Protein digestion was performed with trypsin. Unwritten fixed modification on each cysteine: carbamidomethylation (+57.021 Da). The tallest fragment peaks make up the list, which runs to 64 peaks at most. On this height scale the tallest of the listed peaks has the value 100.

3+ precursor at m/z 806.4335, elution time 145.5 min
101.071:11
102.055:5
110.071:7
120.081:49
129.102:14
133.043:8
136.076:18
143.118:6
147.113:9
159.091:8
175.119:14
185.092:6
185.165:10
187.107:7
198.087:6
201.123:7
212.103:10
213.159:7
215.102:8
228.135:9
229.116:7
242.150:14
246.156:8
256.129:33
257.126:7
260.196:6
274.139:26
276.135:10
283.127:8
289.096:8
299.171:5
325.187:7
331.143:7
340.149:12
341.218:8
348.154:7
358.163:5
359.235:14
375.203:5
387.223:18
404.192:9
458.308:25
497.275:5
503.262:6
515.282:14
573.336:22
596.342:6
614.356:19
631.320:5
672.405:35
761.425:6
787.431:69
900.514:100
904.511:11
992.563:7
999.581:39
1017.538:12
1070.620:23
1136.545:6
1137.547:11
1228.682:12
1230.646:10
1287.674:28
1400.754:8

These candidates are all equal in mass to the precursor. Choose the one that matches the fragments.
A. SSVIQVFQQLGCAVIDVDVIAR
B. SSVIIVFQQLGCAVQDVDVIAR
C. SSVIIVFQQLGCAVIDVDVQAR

SSVIQVFQQLGCAVIDVDVIAR, labeled A.

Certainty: 0.99
Peak labels:
101.071 imm. Q
120.081 imm. F
133.043 imm. C(cam)
175.119 y1
185.165 int VI-CO
187.107 int SV
201.123 int ID-CO
213.159 int VI
215.102 int DV
228.135 int QV
229.116 int ID
242.150 int IQ
246.156 y2
256.129 b3-H2O
257.126 int QQ
274.139 b3
276.135 int FQ
289.096 int GCA
299.171 int QLG
331.143 int LGC
341.218 int VIQ
359.235 y3
375.203 int QVF
387.223 b4
404.192 int FQQ
458.308 y4
497.275 b5-H2O
503.262 int QVFQ
515.282 b5
573.336 y5
596.342 b6-H2O
614.356 b6
672.405 y6
761.425 b7
787.431 y7
900.514 y8
999.581 y9
1017.538 b9
1070.620 y10
1230.646 y11
1287.674 y12
1400.754 y13